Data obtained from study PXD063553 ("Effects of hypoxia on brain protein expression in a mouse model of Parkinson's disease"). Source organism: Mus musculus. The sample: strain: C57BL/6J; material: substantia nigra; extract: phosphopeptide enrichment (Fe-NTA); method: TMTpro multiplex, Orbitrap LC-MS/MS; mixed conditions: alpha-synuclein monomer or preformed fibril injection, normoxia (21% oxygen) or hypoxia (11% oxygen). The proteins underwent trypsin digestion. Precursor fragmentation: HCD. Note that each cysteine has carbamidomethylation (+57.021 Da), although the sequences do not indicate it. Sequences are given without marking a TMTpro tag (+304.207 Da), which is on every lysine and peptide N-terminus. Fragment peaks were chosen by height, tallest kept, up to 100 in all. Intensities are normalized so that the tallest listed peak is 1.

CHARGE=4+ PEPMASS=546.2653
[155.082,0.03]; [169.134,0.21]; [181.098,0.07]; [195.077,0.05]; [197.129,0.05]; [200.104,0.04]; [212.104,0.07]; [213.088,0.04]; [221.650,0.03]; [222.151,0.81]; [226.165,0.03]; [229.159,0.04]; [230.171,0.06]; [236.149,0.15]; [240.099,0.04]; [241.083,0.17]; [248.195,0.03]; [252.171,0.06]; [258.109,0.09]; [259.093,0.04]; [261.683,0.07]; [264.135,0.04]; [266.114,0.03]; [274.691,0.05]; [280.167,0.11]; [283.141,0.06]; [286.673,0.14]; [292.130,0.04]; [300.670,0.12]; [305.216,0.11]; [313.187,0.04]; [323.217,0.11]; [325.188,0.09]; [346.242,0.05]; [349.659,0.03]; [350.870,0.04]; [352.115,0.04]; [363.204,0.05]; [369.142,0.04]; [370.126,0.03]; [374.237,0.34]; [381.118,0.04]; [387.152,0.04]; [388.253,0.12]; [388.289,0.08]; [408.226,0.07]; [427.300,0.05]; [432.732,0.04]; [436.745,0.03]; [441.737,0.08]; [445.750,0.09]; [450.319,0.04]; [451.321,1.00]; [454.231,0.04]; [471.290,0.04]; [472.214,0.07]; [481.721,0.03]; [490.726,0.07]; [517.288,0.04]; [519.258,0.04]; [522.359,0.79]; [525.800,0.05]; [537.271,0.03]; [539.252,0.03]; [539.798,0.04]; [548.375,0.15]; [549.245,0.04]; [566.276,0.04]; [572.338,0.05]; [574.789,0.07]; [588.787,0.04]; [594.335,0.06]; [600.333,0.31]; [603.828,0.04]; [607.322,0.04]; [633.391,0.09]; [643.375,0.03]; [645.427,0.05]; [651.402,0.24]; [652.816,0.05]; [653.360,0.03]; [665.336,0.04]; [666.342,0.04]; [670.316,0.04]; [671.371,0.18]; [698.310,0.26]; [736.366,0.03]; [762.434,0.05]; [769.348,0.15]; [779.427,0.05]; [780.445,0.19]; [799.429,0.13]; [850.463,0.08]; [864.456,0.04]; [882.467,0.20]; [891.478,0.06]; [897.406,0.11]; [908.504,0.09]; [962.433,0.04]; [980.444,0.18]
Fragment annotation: [(451.321, "y1"), (226.165, "y1++"), (522.359, "y2"), (261.683, "y2++"), (651.402, "y3"), (780.445, "y4"), (908.504, "y5"), (472.214, "b1"), (698.310, "b3"), (769.348, "b4"), (897.406, "b5"), (633.391, "y3-H2O"), (762.434, "y4-H2O"), (891.478, "y5-NH3"), (445.750, "y5-H2O++"), (594.335, "y8-H3PO4++"), (471.290, "b2-H3PO4"), (600.333, "b3-H3PO4"), (671.371, "b4-H3PO4"), (799.429, "b5-H3PO4"), (980.444, "b6-H3PO4"), (670.316, "a3"), (169.134, "int. PV-CO"), (197.129, "int. PV"), (200.104, "int. AQ"), (240.099, "int. QE-H2O"), (241.083, "int. EE-H2O"), (258.109, "int. QE"), (259.093, "int. EE"), (325.188, "int. PVQ"), (369.142, "int. QEE-H2O"), (381.118, "int. AQT(ph)"), (387.152, "int. QEE"), (454.231, "int. PVQE"), (305.216, "cleaved tag")]
Putative IDs:
* S(ph)PEAQT(ph)PVQEEAK | 0.99
PTMs: phosphorylation on S1 and phosphorylation on T6; Mass error: +3.1 ppm; Cleavages seen: 9 of 12; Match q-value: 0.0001; Protein's organism: Mus musculus; Neutral mass: 2181.032 Da; Stretches of unproven order: P2-E3, T6-V8